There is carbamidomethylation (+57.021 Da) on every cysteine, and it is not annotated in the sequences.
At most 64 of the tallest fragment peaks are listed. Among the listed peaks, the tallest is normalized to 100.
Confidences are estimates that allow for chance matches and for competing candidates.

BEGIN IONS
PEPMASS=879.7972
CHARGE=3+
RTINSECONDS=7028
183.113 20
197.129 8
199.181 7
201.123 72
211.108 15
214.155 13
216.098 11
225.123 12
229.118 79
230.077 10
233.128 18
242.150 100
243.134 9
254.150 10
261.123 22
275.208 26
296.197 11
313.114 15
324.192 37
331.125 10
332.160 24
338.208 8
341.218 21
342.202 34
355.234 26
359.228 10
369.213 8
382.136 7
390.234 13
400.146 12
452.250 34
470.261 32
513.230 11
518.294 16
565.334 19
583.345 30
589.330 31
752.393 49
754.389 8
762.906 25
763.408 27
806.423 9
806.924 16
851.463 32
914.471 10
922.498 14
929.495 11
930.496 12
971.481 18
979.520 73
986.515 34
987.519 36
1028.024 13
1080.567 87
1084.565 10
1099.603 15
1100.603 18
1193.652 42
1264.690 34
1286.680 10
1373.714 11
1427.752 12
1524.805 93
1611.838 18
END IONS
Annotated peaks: 275.208: y2 +KK; 390.234: y3 +D; 518.294: y4 +Q; 589.330: y5 +A; 752.393: y6 +Y; 851.463: y7 +V; 922.498: y8 +A; 979.520: y9 +G; 1080.567: y10 +T; 1193.652: y11 +L; 1264.690: y12 +A; 1427.752: y13 +Y; 1524.805: y14 +P; 762.906: y14^2+; 1611.838: y15 +S; 806.423: y15^2+; 971.481: y18^2+ +DNT; 1028.024: y19^2+ +I; 1084.565: y20^2+ +L; 229.118: b2 +EV; 342.202: b3 +L; 470.261: b4 +Q; 583.345: b5 +L; 754.389: y14-NH3^2+; 211.108: b2-H2O; 324.192: b3-H2O; 452.250: b4-H2O; 565.334: b5-H2O; 201.123: a2; 214.155: internal LQ-CO; 216.098: internal NT; 230.077: internal DN; 233.128: internal PY-CO; 242.150: internal LQ; 261.123: internal PY; 313.114: internal DNT-H2O; 331.125: internal DNT; 332.160: internal PYA; 341.218: internal VLQ; 355.234: internal LQL; 763.408: y14^2+ M+1; 806.924: y15^2+ M+1
Peptide call: EVLQLIDNTSPYALTGAVYAQDKK
P(correct): 0.99
Other contenders: none
Chemical formula: C118H189N29O39 | Error: +0.0 ppm | Share of listed intensity explained: 82% | Measured neutral mass: 2636.370 Da | Stretches of unproven order: E1-V2, D7-T9
Further peaks fit a co-eluting peptide: VGPMSWLGPQTDEVIK (2+), giving 254.150: b3; 929.495: y8; 986.515: y9; 1099.603: y10

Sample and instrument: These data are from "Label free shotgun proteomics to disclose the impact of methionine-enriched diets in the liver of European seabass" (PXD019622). Species sampled: Dicentrarchus labrax. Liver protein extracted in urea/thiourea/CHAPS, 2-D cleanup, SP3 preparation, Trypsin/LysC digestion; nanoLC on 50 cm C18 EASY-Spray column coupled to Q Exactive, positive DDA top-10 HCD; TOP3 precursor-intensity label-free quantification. The digesting enzyme was trypsin. Run on Q Exactive.